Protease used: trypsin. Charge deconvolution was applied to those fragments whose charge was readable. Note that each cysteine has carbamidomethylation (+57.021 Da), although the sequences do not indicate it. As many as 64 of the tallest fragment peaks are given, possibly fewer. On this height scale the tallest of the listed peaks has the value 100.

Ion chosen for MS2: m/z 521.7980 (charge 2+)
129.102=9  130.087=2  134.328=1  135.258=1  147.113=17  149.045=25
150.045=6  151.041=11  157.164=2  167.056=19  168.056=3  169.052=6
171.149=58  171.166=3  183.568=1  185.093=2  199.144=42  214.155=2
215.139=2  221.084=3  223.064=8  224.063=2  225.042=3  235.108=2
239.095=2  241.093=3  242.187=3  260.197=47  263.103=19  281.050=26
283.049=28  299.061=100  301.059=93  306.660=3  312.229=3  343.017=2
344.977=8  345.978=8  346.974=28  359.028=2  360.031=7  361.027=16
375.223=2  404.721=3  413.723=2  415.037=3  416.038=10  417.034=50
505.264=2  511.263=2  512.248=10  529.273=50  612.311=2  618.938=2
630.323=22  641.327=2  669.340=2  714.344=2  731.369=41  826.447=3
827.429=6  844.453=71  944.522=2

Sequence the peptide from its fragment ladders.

Precursor neutral mass is 1041.581 Da (m/z 521.7980, charge state 2+).

y ladder (C-terminus first), start = water + proton (19.018):
y1 147.113: +128.095 = K
y(n) 529.273: +382.160 = a stretch of undetermined residues
y(n) 630.323: +101.050 = T
y(n) 731.369: +101.046 = T
y(n) 844.453: +113.084 = L/I
From the last y ion to the whole peptide (MH+): 198.14 = perhaps V + V

Here is the b series, read from the N-terminus and starting from a proton (1.007):
b2 199.144: +198.137 = perhaps V + V
b3 312.229: +113.085 = L/I

So far the sequence reads [198.137]LTT[382.160]K, with masses in place of the unread parts. Mass does not tell L from I, so L stands for either.

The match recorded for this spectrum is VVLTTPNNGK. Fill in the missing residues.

Gap 198.137 -> VV (198.137)
Gap 382.160 -> PNNG (382.160)
Whole peptide: calculated 1041.582 Da, measured 1041.581.

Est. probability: 99%
Annotated peaks: 147.11 = y1; 529.27 = y5; 630.32 = y6; 731.37 = y7; 844.45 = y8; 199.14 = b2; 312.23 = b3; 129.10 = y1-H2O; 130.09 = y1-NH3; 512.25 = y5-NH3; 612.31 = y6-H2O; 306.66 = y6-H2O^2; 714.34 = y7-NH3; 826.45 = y8-H2O; 827.43 = y8-NH3; 413.72 = y8-H2O^2; 171.15 = a2